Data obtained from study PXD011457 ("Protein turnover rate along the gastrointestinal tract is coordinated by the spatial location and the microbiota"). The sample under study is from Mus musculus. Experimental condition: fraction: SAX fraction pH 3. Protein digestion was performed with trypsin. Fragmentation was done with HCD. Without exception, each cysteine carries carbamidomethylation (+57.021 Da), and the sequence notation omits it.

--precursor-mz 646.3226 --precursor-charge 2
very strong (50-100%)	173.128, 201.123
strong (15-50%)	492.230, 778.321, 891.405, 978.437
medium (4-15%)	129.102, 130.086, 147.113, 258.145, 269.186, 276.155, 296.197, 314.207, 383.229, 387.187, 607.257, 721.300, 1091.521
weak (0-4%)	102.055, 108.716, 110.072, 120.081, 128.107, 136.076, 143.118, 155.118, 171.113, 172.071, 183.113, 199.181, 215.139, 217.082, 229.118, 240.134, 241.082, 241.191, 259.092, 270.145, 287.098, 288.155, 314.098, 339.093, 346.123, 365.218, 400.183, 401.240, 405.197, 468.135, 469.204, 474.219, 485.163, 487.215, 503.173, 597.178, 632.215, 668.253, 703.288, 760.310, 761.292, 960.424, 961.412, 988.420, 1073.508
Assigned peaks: a(2) at 173.128 | b(2) at 201.123 | y(7) at 778.321 | y(9) at 978.437 | y(8) at 891.405 | y(4) at 492.230 | y(10) at 1091.521 | y(2)-H2O at 258.145 | y(1)-H2O at 129.102 | y(2) at 276.155 | b(4)-H2O at 383.229 | y(1) at 147.113 | b(3) at 314.207 | y(6) at 721.300 | y(3)-H2O at 387.187 | y(5) at 607.257 | y(1)-NH3 at 130.086 | b(3)-H2O at 296.197 | y(3) at 405.197 | y(9)-H2O at 960.424 | b(2)-H2O at 183.113 | Imm-E at 102.055 | b(4) at 401.240 | int EE at 259.092 | y(7)-H2O at 760.310 | int SE at 217.082 | int GND at 287.098 | int LGND at 400.183 | y(10)-H2O at 1073.508 | int GN at 172.071 | y(7)-NH3 at 761.292 | y(4)-H2O at 474.219 | int SEE at 346.123 | int LG at 171.113 | int LG-CO at 143.118 | int EE-H2O at 241.082 | y(6)-H2O at 703.288 | y(9)-NH3 at 961.412
Putative IDs:
1. SLLSLGNDSEEK, 0.99
Mods: none; Chemical formula: C53H90N14O23; Calculated monoisotopic mass: 1290.6303 Da; Precursor mass error: +0.2 ppm; Share of listed intensity explained: 87%; Backbone bonds with an ion: 10 of 11; Precursor neutral mass: 1290.631 Da; Order not shown by the fragments: S1-L2